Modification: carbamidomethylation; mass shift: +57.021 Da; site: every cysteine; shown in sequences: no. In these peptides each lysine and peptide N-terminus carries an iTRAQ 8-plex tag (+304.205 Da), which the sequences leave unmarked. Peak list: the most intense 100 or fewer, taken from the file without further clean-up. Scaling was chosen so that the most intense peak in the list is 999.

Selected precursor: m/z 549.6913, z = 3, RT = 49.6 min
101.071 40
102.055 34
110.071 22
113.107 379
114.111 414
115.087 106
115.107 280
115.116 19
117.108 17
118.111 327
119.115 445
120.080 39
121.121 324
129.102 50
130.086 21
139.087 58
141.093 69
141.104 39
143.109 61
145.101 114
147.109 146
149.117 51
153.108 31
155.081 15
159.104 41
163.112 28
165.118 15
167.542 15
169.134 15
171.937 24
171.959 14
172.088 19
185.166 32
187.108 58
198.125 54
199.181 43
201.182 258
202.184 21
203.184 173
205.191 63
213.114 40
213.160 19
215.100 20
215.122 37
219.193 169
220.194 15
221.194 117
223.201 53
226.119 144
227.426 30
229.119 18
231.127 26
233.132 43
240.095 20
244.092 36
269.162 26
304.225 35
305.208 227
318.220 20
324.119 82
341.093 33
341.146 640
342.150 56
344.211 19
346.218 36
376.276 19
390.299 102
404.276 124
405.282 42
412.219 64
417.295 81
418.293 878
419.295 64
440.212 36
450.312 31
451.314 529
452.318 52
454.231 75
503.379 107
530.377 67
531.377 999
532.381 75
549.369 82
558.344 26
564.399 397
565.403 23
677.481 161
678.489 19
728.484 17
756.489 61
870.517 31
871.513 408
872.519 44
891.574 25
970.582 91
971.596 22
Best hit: ILPQDVILK, 0.99
Mods: only the fixed ones | Molecular formula: C63[13C]14H135N17[15N]2O19 | Theoretical neutral mass: 1646.0592 Da | Mass error: -4.3 ppm | Matched intensity: 70% | Source protein: Probable ATP-dependent RNA helicase DDX27 (DDX27, A0A452DVH5) | Measured neutral mass: 1646.052 Da | Order taken from the database: P3-Q4
Explained peaks:
ion	m/z
Q immonium	101.071
reporter	113.107
reporter	114.111
reporter	115.107
reporter	115.116
reporter	117.108
reporter	118.111
reporter	119.115
reporter	121.121
int. DV-28	187.108
int. VI	213.160
int. DV	215.100
int. PQ	226.119
int. QD	244.092
tag ion	305.208
int. PQD	341.146
int. PQD isotope	342.150
a(1)	390.299
b(1)	418.293
b(1) isotope	419.295
int. PQDV	440.212
y(1)	451.314
y(1) isotope	452.318
a(2)	503.379
b(2)	531.377
b(2) isotope	532.381
y(2)	564.399
y(2) isotope	565.403
y(3)	677.481
y(3) isotope	678.489
b(4)	756.489
b(5)	871.513
b(5) isotope	872.519
y(5)	891.574
b(6)	970.582

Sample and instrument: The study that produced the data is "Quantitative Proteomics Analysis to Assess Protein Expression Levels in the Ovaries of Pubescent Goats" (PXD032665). The material is from Capra hircus. The sample: strain: Anhui white goat; material: ovary; itraq mix: prepubertal and pubertal ovaries. The proteins underwent trypsin digestion. Instrument used: Q Exactive HF.